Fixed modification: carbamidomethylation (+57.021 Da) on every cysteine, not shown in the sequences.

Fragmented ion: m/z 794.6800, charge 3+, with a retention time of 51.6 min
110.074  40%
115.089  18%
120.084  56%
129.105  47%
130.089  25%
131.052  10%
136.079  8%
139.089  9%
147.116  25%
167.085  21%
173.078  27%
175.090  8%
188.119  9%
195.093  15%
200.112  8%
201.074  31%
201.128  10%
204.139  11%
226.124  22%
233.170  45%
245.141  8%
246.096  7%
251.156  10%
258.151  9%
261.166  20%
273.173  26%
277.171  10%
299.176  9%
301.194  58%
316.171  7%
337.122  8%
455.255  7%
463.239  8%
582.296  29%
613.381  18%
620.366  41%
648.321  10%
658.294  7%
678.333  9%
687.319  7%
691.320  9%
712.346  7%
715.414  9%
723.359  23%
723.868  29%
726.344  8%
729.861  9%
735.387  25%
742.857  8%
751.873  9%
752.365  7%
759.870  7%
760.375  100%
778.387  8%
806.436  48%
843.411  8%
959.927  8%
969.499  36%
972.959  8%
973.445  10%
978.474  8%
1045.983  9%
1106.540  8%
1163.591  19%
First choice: FPCPSGGCPQMGHYADRYPGK
Confidence: possible, 60%
Next best: none close
Neutral mass: 2381.018 Da
Explained peaks: 735.387 y6 | 1106.540 y9 | 110.074 imm(H) | 120.084 imm(F)

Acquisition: Organism of origin: Homo sapiens. MS/MS fragmentation: HCD.